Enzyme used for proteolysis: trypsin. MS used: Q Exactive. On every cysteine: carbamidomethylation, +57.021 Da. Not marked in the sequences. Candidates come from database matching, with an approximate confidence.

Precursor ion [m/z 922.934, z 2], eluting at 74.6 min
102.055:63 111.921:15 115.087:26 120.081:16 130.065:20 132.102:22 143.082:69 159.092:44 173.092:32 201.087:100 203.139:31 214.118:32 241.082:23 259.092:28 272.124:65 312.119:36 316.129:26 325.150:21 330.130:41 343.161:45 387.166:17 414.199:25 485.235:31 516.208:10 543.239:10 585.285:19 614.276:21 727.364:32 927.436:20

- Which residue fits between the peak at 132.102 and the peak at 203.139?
  Spacing 71.037 -> alanine (A), residue mass 71.037.

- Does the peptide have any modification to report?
  Modifications to report: none.

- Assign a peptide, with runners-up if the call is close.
  AAAEAAELAEWEAEEAAL
Confidence in the match: 99%

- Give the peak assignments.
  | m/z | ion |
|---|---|
| 132.102 | y1 |
| 203.139 | y2 |
| 143.082 | b2 |
| 214.118 | b3 |
| 343.161 | b4 |
| 414.199 | b5 |
| 485.235 | b6 |
| 614.276 | b7 |
| 727.364 | b8 |
| 927.436 | b10 |
| 585.285 | y6-H2O |
| 325.150 | b4-H2O |
| 115.087 | a2 |
| 173.092 | internal AE-CO |
| 201.087 | internal AE |
| 241.082 | internal EE-H2O |
| 259.092 | internal EE |
| 272.124 | internal AAE |
| 312.119 | internal EAE-H2O |
| 316.129 | internal EW |
| 330.130 | internal EAE |
| 387.166 | internal AEW |
| 516.208 | internal AEWE |
| 102.055 | imm(E) |
| 159.092 | imm(W) |